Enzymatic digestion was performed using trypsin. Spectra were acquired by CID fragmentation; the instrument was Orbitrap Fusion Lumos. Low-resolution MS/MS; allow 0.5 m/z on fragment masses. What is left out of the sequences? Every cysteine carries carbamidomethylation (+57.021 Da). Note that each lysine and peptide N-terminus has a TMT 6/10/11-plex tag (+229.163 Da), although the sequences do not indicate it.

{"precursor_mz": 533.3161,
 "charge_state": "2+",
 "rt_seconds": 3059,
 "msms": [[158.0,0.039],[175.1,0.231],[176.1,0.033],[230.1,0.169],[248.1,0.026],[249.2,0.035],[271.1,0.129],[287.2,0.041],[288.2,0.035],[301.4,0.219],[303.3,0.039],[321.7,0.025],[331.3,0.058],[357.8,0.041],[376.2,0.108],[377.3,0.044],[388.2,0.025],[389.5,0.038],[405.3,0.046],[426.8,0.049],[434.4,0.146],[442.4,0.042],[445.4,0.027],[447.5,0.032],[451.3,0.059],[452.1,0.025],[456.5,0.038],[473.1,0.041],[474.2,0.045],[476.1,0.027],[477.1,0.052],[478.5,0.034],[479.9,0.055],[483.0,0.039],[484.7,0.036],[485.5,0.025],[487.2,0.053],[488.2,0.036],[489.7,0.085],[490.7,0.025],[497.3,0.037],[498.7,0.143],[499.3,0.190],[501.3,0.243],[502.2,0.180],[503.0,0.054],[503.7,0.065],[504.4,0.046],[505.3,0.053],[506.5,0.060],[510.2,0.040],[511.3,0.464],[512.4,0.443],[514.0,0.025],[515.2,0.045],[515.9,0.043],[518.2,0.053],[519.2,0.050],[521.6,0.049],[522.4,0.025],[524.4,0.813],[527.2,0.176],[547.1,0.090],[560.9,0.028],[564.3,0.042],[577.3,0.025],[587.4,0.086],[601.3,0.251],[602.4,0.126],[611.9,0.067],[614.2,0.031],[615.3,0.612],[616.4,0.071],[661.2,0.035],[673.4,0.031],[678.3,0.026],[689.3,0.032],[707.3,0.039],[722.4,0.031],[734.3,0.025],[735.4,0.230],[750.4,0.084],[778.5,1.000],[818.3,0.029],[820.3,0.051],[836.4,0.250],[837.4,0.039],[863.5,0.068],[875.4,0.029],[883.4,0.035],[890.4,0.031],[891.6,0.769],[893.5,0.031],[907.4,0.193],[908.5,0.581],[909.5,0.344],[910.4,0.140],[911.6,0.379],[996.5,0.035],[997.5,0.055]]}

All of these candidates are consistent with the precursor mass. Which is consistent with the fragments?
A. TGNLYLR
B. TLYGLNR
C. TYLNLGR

Chosen: A (TGNLYLR). Ion matches (b and y): 12 for A, 5 for B and 5 for C.

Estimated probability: 0.98
Peak identities:
778.5 → b5
524.4 → precursor-H2O^2+
891.6 → b6
615.3 → b4
175.1 → y1
735.4 → y6
271.1 → y2-NH3
587.4 → a4
616.4 → b4 isotope
451.3 → y3
474.2 → a3
564.3 → y4
288.2 → y2
678.3 → y5
388.2 → b2
452.1 → y3 isotope